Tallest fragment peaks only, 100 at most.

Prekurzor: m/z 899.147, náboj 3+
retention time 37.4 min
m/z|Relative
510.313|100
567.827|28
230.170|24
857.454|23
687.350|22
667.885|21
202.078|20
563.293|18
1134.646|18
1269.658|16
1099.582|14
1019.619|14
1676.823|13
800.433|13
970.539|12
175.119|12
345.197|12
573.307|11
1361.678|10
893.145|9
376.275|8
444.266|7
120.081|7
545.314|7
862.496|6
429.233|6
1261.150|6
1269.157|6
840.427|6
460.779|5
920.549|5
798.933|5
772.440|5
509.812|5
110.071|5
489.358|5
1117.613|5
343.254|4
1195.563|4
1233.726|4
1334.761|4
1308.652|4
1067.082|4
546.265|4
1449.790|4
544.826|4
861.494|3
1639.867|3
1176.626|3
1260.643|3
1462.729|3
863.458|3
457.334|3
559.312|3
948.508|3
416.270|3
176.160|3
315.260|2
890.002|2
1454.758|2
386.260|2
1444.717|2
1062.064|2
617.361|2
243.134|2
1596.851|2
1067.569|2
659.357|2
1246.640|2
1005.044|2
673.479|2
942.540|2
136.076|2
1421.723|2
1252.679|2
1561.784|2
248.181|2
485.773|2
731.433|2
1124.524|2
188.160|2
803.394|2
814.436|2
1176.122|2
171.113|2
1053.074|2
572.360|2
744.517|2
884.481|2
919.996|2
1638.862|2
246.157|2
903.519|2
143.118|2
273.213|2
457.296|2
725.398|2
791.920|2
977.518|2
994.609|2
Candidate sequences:
1. [TMT6plex]-DVENLGLEFDTVN[Deamidated]VK[TMT6plex]PGYAR	high
Mods: a TMT 6/10/11-plex tag on the N-terminus, deamidation on N13 and a TMT 6/10/11-plex tag on K15 | Formula: C115[13C]8H193N27[15N]2O38 | Bonds covered: 17 of 19 | Protein match: Large ribosomal subunit protein bL9 (rplI, A0A1Z3W0V5) | Position in protein: 8-27
Labelled peaks: F immonium at 120.08, Y immonium at 136.08, LG-CO internal at 143.12, LG internal at 171.11, y(1)+ at 175.12, whole tag at 230.17, LE internal at 243.13, y(2)+ at 246.16, b(1)+ at 345.20, a(2)+ at 416.27, b(2)+ at 444.27, VK[TMT6plex] internal at 457.33, y(6)++ at 460.78, y(7)++ at 510.31, a(3)+ at 545.31, y(5)-NH3+ at 546.27, y(8)-NH3++ at 559.31, y(5)+ at 563.29, y(8)++ at 567.83, N[Deamidated]VK[TMT6plex] internal at 572.36, b(3)+ at 573.31, y(9)++ at 617.36, a(4)+ at 659.36, y(10)++ at 667.89, b(4)+ at 687.35, y(11)++ at 725.40, a(5)+ at 772.44, y(12)++ at 798.93, b(5)+ at 800.43, b(6)-NH3+ at 840.43, b(6)+ at 857.45, y(13)++ at 863.46, precursor-H2O+++ at 893.15, y(6)-NH3+ at 903.52, y(14)++ at 920.00, y(6)+ at 920.55, a(7)+ at 942.54, y(15)++ at 948.51, b(7)+ at 970.54, y(16)++ at 1005.04, y(7)+ at 1019.62, y(17)-H2O++ at 1053.07, y(17)++ at 1062.06, b(15)++ at 1067.08, b(8)+ at 1099.58, y(8)-NH3+ at 1117.61, y(8)+ at 1134.65, y(19)++ at 1176.12, y(19)++ M+1 at 1176.63, b(9)+ at 1246.64, y(10)+ at 1334.76, b(10)+ at 1361.68, b(11)-H2O+ at 1444.72, y(11)+ at 1449.79, b(11)+ at 1462.73, b(12)+ at 1561.78, y(12)+ at 1596.85, b(13)+ at 1676.82

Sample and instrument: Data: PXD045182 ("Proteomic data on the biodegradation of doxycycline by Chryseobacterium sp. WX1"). The sample was taken from Chryseobacterium sp. P567. Conditions of this sample: strain: WX1; material: cells; time: 24 h; medium: doxycycline degradation medium. The peptides come from proteins digested with trypsin. Peptides were fragmented with HCD and the spectra were recorded on Orbitrap Exploris 480.